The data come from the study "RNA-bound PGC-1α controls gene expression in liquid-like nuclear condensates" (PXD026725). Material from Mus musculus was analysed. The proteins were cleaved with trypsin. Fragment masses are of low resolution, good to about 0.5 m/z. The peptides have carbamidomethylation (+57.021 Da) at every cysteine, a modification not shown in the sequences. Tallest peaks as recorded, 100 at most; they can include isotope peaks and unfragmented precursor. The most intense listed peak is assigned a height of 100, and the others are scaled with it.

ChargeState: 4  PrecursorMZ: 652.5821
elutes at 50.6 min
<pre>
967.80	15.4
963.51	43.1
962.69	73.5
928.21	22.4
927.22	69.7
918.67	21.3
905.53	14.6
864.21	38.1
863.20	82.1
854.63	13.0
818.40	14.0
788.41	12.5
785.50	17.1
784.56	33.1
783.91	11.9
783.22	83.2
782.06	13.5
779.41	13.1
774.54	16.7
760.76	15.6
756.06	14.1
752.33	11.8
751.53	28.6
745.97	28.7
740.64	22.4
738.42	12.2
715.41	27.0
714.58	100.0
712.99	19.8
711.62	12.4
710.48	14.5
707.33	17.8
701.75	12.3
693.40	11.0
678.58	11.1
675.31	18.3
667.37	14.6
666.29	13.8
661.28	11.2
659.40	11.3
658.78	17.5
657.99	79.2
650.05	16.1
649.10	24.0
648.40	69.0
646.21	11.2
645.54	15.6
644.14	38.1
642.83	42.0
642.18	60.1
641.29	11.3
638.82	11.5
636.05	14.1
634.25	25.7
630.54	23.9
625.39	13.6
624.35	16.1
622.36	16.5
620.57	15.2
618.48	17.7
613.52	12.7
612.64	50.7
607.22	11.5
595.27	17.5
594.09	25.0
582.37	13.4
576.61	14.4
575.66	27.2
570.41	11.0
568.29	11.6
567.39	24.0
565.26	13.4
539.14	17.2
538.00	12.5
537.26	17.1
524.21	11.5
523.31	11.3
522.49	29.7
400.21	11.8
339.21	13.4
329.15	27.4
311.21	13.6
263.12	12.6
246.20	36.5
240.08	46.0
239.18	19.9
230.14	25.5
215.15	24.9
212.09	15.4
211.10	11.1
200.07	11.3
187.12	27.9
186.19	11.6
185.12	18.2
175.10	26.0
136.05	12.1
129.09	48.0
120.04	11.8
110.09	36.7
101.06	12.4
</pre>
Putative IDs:
1. QQVDNVAQCHIQLAQTLREEAR: confident
Modifications: only the fixed ones
Formula: C107H179N37O37S
Share of listed intensity explained: 34%
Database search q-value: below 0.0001
Species: Mus musculus
Measured neutral mass: 2606.299 Da
Order taken from the database: V3-V6, Q12-E20
Annotated peaks: 714.58 y12++ | 783.22 y13++ | 863.20 y14++ | 657.99 y11++ | 962.69 y16++ | 927.22 y15++ | 648.40 parent-H2O++++ | 642.18 y16+++ | 240.08 b2-NH3 | 110.09 immonium H | 246.20 y2 | 784.56 y20+++ | 175.10 y1 | 666.29 b6-H2O | 101.06 a1